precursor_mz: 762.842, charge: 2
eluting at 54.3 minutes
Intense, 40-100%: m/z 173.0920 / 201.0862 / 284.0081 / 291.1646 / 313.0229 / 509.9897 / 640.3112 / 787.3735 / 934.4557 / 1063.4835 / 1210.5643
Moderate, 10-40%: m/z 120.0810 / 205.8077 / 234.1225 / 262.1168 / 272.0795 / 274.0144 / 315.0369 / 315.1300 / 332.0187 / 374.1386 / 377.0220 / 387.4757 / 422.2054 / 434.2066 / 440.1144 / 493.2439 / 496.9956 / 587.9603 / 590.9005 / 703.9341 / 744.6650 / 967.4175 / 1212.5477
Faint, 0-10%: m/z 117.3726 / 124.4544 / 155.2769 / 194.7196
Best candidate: AENFEFFFAMSGK
Posterior probability: 99%
PTMs: none
Elemental formula: C72H97N15O20S
Calculated mass: 1523.6755 Da
Intensity explained: 54%
Backbone bonds with an ion: 9 of 12
Protein's organism: Homo sapiens
Precursor neutral mass: 1523.669 Da
Assigned peaks: 291.1646 -> y3; 422.2054 -> y4; 493.2439 -> y5; 640.3112 -> y6; 787.3735 -> y7; 934.4557 -> y8; 1063.4835 -> y9; 1210.5643 -> y10; 201.0862 -> b2; 315.1300 -> b3; 173.0920 -> a2; 234.1225 -> int. NF-CO; 262.1168 -> int. NF; 120.0810 -> immonium F

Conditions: Sampled organism(s): Homo sapiens. Digested with trypsin. Method used for fragmentation: HCD.